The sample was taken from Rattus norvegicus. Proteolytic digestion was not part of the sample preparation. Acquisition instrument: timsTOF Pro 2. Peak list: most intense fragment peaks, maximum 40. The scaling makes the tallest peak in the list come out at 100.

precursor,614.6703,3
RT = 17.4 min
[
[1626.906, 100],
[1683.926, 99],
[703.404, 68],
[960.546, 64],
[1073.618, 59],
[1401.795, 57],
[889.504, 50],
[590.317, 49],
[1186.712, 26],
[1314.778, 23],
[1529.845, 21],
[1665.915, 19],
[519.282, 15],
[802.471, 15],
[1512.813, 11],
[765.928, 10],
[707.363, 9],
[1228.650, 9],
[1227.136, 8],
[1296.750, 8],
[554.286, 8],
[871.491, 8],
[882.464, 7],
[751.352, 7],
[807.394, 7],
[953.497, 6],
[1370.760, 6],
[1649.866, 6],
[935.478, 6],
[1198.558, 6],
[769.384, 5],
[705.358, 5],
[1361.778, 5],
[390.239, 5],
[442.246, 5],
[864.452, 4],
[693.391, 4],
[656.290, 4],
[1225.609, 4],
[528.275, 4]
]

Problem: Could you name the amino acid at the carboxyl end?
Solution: Arginine, symbol R.

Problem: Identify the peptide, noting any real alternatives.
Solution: SAGPQSQLLASVIAEKSR 0.99

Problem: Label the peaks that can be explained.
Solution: 390.239 y3, 519.282 y4, 554.286 internal PQSQL, 590.317 y5, 656.290 b7, 703.404 y6, 751.352 b8-H2O, 769.384 b8, 802.471 y7, 864.452 b9-H2O, 871.491 y8-H2O, 882.464 b9, 889.504 y8, 935.478 b10-H2O, 953.497 b10, 960.546 y9, 1073.618 y10, 1186.712 y11, 1296.750 y12-H2O, 1314.778 y12, 1401.795 y13, 1512.813 y14-NH3, 1529.845 y14, 1626.906 y15, 1649.866 b17-H2O, 1665.915 y16-H2O, 1683.926 y16

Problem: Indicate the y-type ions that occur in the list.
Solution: y3, y4, y5, y6, y7, y8, y9, y10, y11, y12, y13, y14, y15 and y16.

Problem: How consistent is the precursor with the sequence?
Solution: theoretical_mz=614.6742; error=-6.3 ppm.

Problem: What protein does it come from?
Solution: Beta-adducin (Add2, Q05764), residues 512 to 529.